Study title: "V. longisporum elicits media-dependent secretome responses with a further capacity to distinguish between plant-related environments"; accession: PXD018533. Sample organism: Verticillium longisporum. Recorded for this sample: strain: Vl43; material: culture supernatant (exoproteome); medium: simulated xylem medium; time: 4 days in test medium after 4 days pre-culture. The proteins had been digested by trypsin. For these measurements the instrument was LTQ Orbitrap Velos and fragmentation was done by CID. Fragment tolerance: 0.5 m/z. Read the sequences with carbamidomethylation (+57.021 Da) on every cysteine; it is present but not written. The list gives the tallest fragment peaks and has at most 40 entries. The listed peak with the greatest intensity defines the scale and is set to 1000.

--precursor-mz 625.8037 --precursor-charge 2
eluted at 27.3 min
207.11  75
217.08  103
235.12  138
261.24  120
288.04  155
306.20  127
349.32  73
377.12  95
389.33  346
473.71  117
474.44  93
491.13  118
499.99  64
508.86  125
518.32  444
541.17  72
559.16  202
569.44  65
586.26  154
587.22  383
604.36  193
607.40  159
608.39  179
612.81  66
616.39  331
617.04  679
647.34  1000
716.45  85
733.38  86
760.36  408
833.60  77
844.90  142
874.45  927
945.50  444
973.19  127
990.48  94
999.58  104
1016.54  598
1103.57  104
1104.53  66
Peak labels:
y2 +NK: 261.24
y4 +GA: 389.33
y5 +E: 518.32
y6 +E: 647.34
y7 +L: 760.36
y8 +N: 874.45
y9 +A: 945.50
y10 +A: 1016.54
y10^2: 508.86
y11 +S: 1103.57
b2 +FS: 235.12
b3 +A: 306.20
b4 +A: 377.12
b5 +N: 491.13
b6 +L: 604.36
b7 +E: 733.38
b10 +EGA: 990.48
b11 +N: 1104.53
y10-NH3: 999.58
y10-H2O^2: 499.99
b2-H2O: 217.08
b3-H2O: 288.04
b6-H2O: 586.26
b7-NH3: 716.45
a2: 207.11
a4: 349.32
precursor-H2O^2: 617.04
Sequence: FSAANLEEGANK
Conf.: very high, 99%
Chemical formula: C53H83N15O20
Cleavages seen: 10 of 11
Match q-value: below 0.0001
Neutral mass: 1249.593 Da
Residues whose order the peaks leave open: G9-A10